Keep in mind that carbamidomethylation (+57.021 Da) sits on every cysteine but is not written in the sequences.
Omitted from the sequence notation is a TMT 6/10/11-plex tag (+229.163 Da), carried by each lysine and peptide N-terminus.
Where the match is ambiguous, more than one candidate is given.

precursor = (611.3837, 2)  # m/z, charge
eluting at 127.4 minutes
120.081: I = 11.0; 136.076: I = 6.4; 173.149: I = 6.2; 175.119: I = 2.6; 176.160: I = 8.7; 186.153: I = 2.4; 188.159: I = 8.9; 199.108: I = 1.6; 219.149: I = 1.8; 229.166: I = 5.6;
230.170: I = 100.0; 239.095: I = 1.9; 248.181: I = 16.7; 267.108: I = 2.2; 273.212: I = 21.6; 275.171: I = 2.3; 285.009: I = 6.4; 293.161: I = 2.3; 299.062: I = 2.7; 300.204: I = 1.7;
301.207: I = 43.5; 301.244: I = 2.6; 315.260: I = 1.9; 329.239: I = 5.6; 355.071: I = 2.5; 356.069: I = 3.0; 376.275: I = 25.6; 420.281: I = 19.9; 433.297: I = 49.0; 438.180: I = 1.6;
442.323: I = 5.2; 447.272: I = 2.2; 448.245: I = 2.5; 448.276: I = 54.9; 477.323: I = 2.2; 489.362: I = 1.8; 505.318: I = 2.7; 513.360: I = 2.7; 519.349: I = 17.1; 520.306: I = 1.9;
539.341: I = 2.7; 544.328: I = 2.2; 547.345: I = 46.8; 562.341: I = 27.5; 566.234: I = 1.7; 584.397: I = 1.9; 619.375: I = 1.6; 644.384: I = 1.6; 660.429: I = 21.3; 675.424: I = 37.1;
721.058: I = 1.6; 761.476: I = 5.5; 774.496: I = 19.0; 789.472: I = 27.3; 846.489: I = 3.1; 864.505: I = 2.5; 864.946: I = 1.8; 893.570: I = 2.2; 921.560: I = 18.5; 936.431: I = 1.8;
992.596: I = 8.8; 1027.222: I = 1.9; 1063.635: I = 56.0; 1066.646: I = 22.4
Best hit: AFVLEGK, probability 0.99
Chemical formula: C52[13C]8H98N10[15N]2O14; Precursor mass error: -0.5 ppm; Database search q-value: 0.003; From protein: Trans-Golgi network integral membrane protein 2 (TGOLN2, O43493); Residues: 411-417; Neutral mass: 1220.753 Da; Residues whose order the peaks leave open: none
Fragment assignments: 230.170 = tag ion; 448.276 = b2; 433.297 = y2; 547.345 = b3; 301.207 = b1; 675.424 = y4; 562.341 = y3; 789.472 = b5; 376.275 = y1; 273.212 = a1; 660.429 = b4; 420.281 = a2; 774.496 = y5; 921.560 = y6; 519.349 = a3; 120.081 = immonium F; 761.476 = a5; 846.489 = b6; 544.328 = y3-18

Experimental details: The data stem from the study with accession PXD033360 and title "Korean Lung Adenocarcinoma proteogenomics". The material is from Homo sapiens. Sample details: material: lung tissue; clinical group: never-smoker lung adenocarcinoma without EGFR or ALK alteration; extract: tryptic peptides, high-pH reversed-phase fraction, global proteome; fraction: 12. Proteolytic enzyme: trypsin. Spectra from Q Exactive, fragmentation method HCD.